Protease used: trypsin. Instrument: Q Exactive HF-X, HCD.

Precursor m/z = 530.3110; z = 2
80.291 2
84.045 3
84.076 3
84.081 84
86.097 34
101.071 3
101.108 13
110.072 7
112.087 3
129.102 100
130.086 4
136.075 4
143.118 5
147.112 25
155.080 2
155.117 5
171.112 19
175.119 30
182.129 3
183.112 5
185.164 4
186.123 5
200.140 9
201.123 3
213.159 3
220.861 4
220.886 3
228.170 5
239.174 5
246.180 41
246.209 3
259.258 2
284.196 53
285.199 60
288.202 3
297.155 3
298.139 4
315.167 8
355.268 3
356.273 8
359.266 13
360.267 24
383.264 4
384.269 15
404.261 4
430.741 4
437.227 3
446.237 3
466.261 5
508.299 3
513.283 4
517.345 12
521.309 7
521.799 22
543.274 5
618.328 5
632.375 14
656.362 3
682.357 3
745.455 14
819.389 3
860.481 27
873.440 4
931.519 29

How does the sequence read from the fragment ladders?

With a charge of 2+, the precursor at m/z 530.3110 amounts to 1058.607 Da as a neutral molecule.

y series, reading in from the C-terminus, initial value water plus a proton (19.018):
y1 175.119: +156.101 = R
y3 404.261: +229.142 = possibly K + T (order not shown)
y4 517.345: +113.084 = L/I
y5 632.375: +115.030 = D
y6 745.455: +113.080 = L/I
y7 860.481: +115.026 = D
y8 931.519: +71.038 = A
Delta mass, final y ion to intact peptide (MH+): 128.10 = K

In the b series, reading runs from the N-terminus and begins at a proton (1.007):
b2 200.140: +199.133 = possibly A + K (order not shown)
b3 315.167: +115.027 = D
b5 543.274: +228.107 = possibly D + L/I, or E + V, or M + P (order not shown)
b6 656.362: +113.088 = L/I
Interval from the last b ion to the full peptide (MH+ less H2O): 385.24 = an unread stretch

The steps fix KADLDL[229.142 Da]R, where a mass stands for residues that they leave open. I and L are not distinguished.

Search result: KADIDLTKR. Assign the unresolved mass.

229.142: TK, 229.143 by calculation
The whole peptide comes to 1058.608 Da, against 1058.607 measured.

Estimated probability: 99%
Ion assignments: 175.12 = y1, 404.26 = y3, 517.35 = y4, 632.38 = y5, 745.46 = y6, 860.48 = y7, 430.74 = y7^2, 931.52 = y8, 466.26 = y8^2, 200.14 = b2, 315.17 = b3, 543.27 = b5, 656.36 = b6, 182.13 = b2-H2O, 183.11 = b2-NH3, 297.16 = b3-H2O, 298.14 = b3-NH3, 101.11 = a1, 521.31 = parent-H2O^2, 521.80 = parent-NH3^2, 84.08 = imm. K-NH3, 86.10 = imm. L/I, 112.09 = imm. R-NH3